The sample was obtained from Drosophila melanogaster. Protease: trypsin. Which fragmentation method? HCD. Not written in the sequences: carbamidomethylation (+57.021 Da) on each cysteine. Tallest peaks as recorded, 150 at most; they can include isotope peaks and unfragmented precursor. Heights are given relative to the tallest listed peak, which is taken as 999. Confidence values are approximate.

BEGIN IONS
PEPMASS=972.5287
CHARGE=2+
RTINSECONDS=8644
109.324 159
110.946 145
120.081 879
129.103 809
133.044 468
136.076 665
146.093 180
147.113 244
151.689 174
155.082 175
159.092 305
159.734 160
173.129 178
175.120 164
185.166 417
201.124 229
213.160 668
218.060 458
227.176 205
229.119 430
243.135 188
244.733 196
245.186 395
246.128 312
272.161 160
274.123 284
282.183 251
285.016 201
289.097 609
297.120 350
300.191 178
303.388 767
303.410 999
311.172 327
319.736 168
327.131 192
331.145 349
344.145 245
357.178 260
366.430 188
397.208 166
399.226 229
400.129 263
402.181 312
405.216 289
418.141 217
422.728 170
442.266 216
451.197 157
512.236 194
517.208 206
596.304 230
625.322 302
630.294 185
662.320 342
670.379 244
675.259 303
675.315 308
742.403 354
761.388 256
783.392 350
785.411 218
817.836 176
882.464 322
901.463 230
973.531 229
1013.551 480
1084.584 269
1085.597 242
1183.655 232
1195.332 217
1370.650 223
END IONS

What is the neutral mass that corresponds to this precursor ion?
M = (m/z − 1.00728) × 2 = 1943.043 Da.

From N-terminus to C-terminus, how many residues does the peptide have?
The peptide is 19 residues long.

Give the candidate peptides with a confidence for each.
* VLSVDEVTGIAVVEAGCIL (near certain)

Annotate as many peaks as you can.
  213.160 b2
  289.097 int. AGC
  1013.551 b10
  133.044 imm(C(cam))
  185.166 a2
  245.186 y2
  742.403 b7
  331.145 int. GCI
  662.320 y6
  882.464 b9-H2O
  402.181 int. AGCI
  625.322 b6-H2O
  405.216 y3
  1084.584 b11
  357.178 int. VEAG
  761.388 y7
  282.183 b3-H2O
  344.145 int. VDE
  1085.597 b11 isotope
  1183.655 b12
  399.226 int. AVVE
  418.141 int. EAGC
  227.176 y2-H2O
  300.191 b3
  272.161 int. TGI

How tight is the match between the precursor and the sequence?
Compared with the calculated m/z (972.5215), the error amounts to +7.4 ppm.

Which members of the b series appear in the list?
b2, b3, b7, b10, b11 and b12.

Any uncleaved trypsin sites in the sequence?
Zero missed sites.

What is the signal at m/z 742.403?
Peak at m/z 742.403, assigned b7: the first 7 residues (VLSVDEV), charge 1+.